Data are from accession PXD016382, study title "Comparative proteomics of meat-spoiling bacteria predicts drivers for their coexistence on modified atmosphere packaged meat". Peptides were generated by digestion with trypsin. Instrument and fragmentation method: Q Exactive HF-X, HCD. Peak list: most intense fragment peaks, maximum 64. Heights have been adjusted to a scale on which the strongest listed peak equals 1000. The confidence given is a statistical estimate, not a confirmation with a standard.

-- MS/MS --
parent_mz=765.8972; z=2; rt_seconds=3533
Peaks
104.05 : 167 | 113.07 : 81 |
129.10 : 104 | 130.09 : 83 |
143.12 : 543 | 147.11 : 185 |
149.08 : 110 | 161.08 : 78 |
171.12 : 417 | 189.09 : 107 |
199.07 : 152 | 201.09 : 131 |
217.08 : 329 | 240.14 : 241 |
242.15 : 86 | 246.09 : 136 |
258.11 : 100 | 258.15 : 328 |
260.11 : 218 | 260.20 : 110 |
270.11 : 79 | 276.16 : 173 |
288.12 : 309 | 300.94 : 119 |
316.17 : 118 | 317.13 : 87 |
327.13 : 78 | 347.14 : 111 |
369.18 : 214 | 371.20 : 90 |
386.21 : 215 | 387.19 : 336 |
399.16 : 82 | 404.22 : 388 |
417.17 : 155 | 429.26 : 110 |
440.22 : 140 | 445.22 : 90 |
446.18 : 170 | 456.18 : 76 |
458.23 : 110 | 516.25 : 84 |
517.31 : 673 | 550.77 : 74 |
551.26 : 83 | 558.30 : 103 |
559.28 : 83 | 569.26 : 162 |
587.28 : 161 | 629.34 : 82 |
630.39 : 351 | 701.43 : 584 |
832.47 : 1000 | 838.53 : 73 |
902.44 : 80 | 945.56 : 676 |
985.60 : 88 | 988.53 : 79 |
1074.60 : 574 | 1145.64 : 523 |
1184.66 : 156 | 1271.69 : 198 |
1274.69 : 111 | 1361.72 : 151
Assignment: MQSPVLDLLEEEK [high]
Modified residues: none
Formula: C66H111N15O24S
Theoretical neutral mass: 1529.7647 Da
Mass error: +9.9 ppm
Share of listed intensity explained: 16%
Backbone bonds with an ion: 5 of 12
Protein: Thioredoxin (trxA, A0A2R8A1R7)
Protein positions: 33-45
Observed mass: 1529.780 Da
Stretches of unproven order: M1-Q2, P4-V5, L6-E11
Peaks accounted for:
* 147.11 = y1
* 276.16 = y2
* 988.53 = y8
* 1184.66 = y10
* 1271.69 = y11
* 260.11 = b2
* 347.14 = b3
* 129.10 = y1-H2O
* 130.09 = y1-NH3
* 258.15 = y2-H2O
* 387.19 = y3-H2O
* 104.05 = Imm-M
Further peaks fit a co-eluting peptide: GLSEAEIMAIIQEK, 2+, precursor 766.42. Ions: b2 171.12, y3 404.22, b5 458.23, y4 517.31, b6 587.28, y5 630.39, y6 701.43, y7 832.47, b9 902.44, y8 945.56, y9 1074.60, y10 1145.64, y12 1361.72